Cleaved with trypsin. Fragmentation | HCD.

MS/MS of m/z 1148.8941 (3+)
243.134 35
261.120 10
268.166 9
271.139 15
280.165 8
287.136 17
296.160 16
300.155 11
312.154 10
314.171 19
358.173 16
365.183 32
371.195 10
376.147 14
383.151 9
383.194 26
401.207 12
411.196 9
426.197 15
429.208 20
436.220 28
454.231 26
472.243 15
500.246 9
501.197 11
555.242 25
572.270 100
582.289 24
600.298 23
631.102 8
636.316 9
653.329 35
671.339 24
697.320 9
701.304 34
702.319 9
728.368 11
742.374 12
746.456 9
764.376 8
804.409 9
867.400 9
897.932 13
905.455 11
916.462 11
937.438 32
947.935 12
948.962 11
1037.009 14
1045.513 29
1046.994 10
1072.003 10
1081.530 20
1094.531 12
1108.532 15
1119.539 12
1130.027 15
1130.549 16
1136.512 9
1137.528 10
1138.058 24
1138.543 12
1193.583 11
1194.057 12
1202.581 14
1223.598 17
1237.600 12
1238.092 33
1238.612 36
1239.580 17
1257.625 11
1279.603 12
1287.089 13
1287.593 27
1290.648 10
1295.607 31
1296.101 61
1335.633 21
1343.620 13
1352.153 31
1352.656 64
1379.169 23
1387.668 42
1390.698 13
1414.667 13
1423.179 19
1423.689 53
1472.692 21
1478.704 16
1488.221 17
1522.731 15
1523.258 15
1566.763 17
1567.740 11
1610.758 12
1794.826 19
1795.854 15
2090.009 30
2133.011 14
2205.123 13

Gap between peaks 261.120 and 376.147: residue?
Observed difference: 115.027. Matching residue: aspartate (D). Residue mass: 115.027.

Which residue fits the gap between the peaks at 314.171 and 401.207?
Spacing 87.036 -> serine (S), residue mass 87.032.

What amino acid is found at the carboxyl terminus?
Glutamine (Q).

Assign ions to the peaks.
261.120 is y2; 376.147 is y3; 572.270 is y5; 701.304 is y6; 937.438 is y8; 1335.633 is y12; 1472.692 is y13; 1794.826 is y16; 897.932 is y16^2+; 2090.009 is y19; 1045.513 is y19^2+; 1138.058 is y21^2+; 1202.581 is y22^2+; 1238.092 is y23^2+; 1295.607 is y24^2+; 1352.153 is y25^2+; 1387.668 is y26^2+; 1423.179 is y27^2+; 1522.731 is y29^2+; 243.134 is b2; 314.171 is b3; 401.207 is b4; 472.243 is b5; 600.298 is b6; 671.339 is b7; 742.374 is b8; 555.242 is y5-17; 1037.009 is y19-17^2+; 1193.583 is y22-18^2+; 1194.057 is y22-17^2+; 1287.089 is y24-17^2+; 1343.620 is y25-17^2+; 1379.169 is y26-17^2+; 1414.667 is y27-17^2+; 1478.704 is y28-17^2+; 296.160 is b3-18; 383.194 is b4-18; 454.231 is b5-18; 582.289 is b6-18; 653.329 is b7-18; 1046.994 is b21-17^2+; 268.166 is internal-APV; 271.139 is internal-AQA; 287.136 is internal-SAQ; 300.155 is internal-ALD; 312.154 is internal-PVD; 358.173 is internal-ASAQ; 371.195 is internal-AALD; 426.197 is internal-PVDN; 1287.593 is y24-17^2+ M+1; 1296.101 is y24^2+ M+1; 1352.656 is y25^2+ M+1; 1423.689 is y27^2+ M+1

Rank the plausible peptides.
ELASAQAALDAENAPVVNAHHAQAQHVEPVDNQ (secure, 99%)

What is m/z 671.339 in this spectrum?
m/z 671.339 is identified as b7, representing the first 7 residues (ELASAQA), charge 1+.